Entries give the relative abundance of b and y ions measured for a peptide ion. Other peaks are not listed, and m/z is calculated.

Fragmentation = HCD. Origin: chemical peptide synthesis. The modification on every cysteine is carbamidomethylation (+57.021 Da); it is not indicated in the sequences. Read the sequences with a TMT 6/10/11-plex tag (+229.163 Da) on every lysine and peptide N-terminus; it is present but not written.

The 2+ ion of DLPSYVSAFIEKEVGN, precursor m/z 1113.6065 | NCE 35
[345.20,100] = b1
[458.28,85] = b2
[555.33,7] = b3
[642.37,13] = b4
[775.45,16] = y5
[805.43,20] = b5
[904.50,35] = b6
[905.01,17] = b12(2+)
[969.53,43] = b13(2+)
[991.53,8] = b7
[1017.58,7] = y7
[1019.07,24] = b14(2+)
[1047.58,14] = b15(2+)
[1062.57,9] = b8
[1164.65,8] = y8
[1209.64,10] = b9
[1235.68,4] = y9
[1322.72,20] = b10
[1421.78,6] = y11
[1451.76,5] = b11
[1584.85,2] = y12
[1671.88,2] = y13
[1768.93,13] = y14
[1882.02,2] = y15

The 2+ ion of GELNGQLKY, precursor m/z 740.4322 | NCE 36
[287.19,19] = b1
[416.23,79] = b2
[529.32,25] = b3
[539.34,55] = y2
[643.36,37] = b4
[649.90,54] = b8(2+)
[652.42,35] = y3
[700.38,21] = b5
[780.48,12] = y4
[828.44,74] = b6
[837.50,100] = y5
[941.53,49] = b7
[951.55,37] = y6
[1064.63,31] = y7

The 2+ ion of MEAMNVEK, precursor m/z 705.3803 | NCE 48
[361.21,50] = b1
[376.28,36] = y1
[490.25,100] = b2
[505.32,22] = y2
[561.29,65] = b3
[604.39,9] = y3
[692.33,29] = b4
[718.43,7] = y4
[806.37,33] = b5
[849.47,4] = y5
[905.44,5] = b6
[920.51,3] = y6
[1034.48,2] = b7

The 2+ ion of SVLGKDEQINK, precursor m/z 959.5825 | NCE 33
[317.20,35] = b1
[376.28,78] = y1
[416.27,70] = b2
[490.32,69] = y2
[529.35,53] = b3
[529.83,33] = b6(2+)
[586.38,10] = b4
[603.40,24] = y3
[658.38,21] = b8(2+)
[695.41,27] = y8(2+)
[714.93,12] = b9(2+)
[731.46,30] = y4
[751.95,23] = y9(2+)
[771.95,11] = b10(2+)
[801.48,24] = y10(2+)
[860.50,100] = y5
[943.63,30] = b5
[975.53,26] = y6
[1058.66,91] = b6
[1187.70,22] = b7
[1315.76,23] = b8
[1389.81,43] = y8
[1428.85,23] = b9

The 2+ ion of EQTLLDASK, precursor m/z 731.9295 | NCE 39
[325.19,4] = y4(2+)
[359.21,81] = b1
[376.28,35] = y1
[463.31,38] = y2
[487.27,62] = b2
[534.34,100] = y3
[588.32,70] = b3
[649.37,41] = y4
[701.40,59] = b4
[762.46,32] = y5
[814.49,31] = b5
[875.54,18] = y6
[929.51,84] = b6
[976.59,17] = y7
[1000.55,15] = b7
[1087.58,13] = b8
[1104.65,11] = y8

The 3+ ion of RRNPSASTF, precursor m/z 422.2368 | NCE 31
[166.09,100] = y1
[267.13,16] = y2
[271.69,3] = b2(2+)
[328.71,13] = b3(2+)
[386.27,3] = b1
[420.75,11] = b5(2+)
[456.27,25] = b6(2+)
[499.79,68] = b7(2+)
[550.31,35] = b8(2+)